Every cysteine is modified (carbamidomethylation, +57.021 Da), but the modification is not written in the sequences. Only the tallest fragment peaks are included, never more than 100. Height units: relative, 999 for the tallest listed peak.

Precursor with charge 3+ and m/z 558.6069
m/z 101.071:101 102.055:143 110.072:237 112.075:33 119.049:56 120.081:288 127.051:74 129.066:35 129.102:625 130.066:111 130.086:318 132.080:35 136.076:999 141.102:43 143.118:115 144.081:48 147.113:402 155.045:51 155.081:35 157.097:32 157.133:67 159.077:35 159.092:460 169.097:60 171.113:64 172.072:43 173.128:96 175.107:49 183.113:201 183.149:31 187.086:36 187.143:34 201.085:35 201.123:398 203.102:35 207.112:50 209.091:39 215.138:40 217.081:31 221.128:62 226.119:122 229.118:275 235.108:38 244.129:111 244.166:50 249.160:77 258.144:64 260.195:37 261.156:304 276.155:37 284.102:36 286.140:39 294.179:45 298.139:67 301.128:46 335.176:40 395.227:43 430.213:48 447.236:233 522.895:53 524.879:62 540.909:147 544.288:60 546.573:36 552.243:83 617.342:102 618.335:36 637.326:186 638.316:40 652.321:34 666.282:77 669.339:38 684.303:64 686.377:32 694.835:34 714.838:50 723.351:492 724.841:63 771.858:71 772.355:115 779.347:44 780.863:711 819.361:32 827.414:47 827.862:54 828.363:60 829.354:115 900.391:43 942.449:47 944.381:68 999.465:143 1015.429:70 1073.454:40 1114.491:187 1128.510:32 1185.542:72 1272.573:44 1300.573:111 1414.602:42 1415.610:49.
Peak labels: 147.113 is y1 +K, 261.156 is y2 +N, 447.236 is y3 +W, 617.342 is y5 +AV, 544.288 is y9^2, 637.326 is y10^2 +W, 694.835 is y11^2 +D, 723.351 is y12^2 +G, 780.863 is y13^2 +N(deam), 229.118 is b2 +IN(deam), 286.140 is b3 +G, 942.449 is b8, 1128.510 is b10 +DA, 129.102 is y1-18, 130.086 is y1-17, 244.129 is y2-17, 430.213 is y3-17, 714.838 is y12-17^2, 771.858 is y13-18^2, 772.355 is y13-17^2, 201.123 is a2, 258.144 is a3, 143.118 is internal AV-28, 171.113 is internal AV, 301.128 is internal WN, 101.071 is Imm-Q, 159.092 is Imm-W
Potential peptides:
  IN(deam)GDWQRADAVWNK: 99%
Elemental formula: C74H108N22O23 | Error: +1.9 ppm | Organism: Homo sapiens | Precursor neutral mass: 1672.799 Da | Stretches of unproven order: Q6-A8

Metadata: The sample was sourced from Homo sapiens. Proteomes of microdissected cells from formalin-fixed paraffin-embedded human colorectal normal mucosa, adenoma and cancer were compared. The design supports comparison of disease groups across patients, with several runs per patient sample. Conditions of this sample: material: colorectal tissue, microdissected cells (FFPE); clinical group: adenoma. Peptides were produced with trypsin as the protease. Which fragmentation method? HCD.